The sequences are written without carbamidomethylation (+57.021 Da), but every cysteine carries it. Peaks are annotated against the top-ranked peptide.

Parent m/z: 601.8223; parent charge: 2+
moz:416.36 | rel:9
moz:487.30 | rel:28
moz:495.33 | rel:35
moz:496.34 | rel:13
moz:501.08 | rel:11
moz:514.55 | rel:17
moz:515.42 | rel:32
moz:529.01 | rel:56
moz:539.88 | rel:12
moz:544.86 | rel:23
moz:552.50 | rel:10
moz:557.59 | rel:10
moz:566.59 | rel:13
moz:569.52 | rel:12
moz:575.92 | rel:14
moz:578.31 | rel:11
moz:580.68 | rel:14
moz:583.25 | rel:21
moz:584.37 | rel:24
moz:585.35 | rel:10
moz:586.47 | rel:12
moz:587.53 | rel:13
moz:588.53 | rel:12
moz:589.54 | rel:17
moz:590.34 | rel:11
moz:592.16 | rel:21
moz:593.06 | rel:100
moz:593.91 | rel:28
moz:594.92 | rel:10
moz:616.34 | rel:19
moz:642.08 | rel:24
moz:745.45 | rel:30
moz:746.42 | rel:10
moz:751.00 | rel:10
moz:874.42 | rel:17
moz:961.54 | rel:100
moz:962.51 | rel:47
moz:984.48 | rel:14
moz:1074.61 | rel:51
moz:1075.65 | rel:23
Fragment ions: 416.36 is y4, 487.30 is y5 +A, 616.34 is y6 +E, 745.45 is y7 +E, 874.42 is y8 +E, 961.54 is y9 +S, 1074.61 is y10 +L, 587.53 is b5, 593.06 is parent-H2O^2+, 746.42 is y7 13C, 962.51 is y9 13C, 1075.65 is y10 13C
Match: KLSEEEAAAVR 0.99
Backbone bonds with an ion: 7 of 10 | Organism: Chlamydomonas reinhardtii

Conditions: Taxonomy: Chlamydomonas reinhardtii. Recorded for this sample: run type: fraction series; strain: UTEX 2337 (cell wall-less); material: whole cells; extract: nuclear extract (CelLytic PN kit); method: size exclusion fractionation (BioSep-SEC-s4000), Orbitrap Fusion; fraction: 27. Digestion: trypsin. Fragment masses are of low resolution, good to about 0.5 m/z.